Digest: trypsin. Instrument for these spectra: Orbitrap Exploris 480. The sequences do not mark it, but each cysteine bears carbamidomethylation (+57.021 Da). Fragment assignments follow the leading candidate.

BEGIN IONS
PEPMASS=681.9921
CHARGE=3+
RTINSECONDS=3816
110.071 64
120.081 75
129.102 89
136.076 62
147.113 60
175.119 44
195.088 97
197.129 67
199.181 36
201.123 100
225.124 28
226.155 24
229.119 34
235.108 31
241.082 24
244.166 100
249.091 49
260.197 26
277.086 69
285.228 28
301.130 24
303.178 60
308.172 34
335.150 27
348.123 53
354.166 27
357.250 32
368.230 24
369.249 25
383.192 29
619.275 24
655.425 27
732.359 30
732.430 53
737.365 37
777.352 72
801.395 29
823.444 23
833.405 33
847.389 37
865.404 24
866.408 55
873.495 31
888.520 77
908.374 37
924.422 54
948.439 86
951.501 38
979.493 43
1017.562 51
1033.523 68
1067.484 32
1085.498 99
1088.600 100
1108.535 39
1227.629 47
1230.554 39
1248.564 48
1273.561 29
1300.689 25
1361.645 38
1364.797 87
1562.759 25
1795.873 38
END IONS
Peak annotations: 175.119: y1, 303.178: y2, 619.275: y5, 732.359: y6, 847.389: y7, 948.439: y8, 1085.498: y9, 1248.564: y10, 1361.645: y11, 225.124: b2, 354.166: b3, 1067.484: y9-H2O, 1230.554: y10-H2O, 197.129: a2, 110.071: immonium H, 136.076: immonium Y
Possible peptides: {"(pyro)-QIEESLIYHTDLNSDQR": "almost certain"}
Modifications: cyclisation to pyroglutamate on the N-terminus
Formula: C87H134N24O33
Precursor mass error: -0.0 ppm
Intensity explained: 26%
Bonds covered: 11 of 16
Measured neutral mass: 2042.954 Da
Order not fixed by the main ion series: Q1-I2, E4-L6, N13-D15
Probable second peptide in the scan: M(ox)EAEGVFEVLPK, 2+, precursor 682.84. Ions: 147.113: y1, 244.166: y2, 277.086: b2, 348.123: b3, 357.250: y3, 732.430: y6, 888.520: y8, 1017.562: y9, 1088.600: y10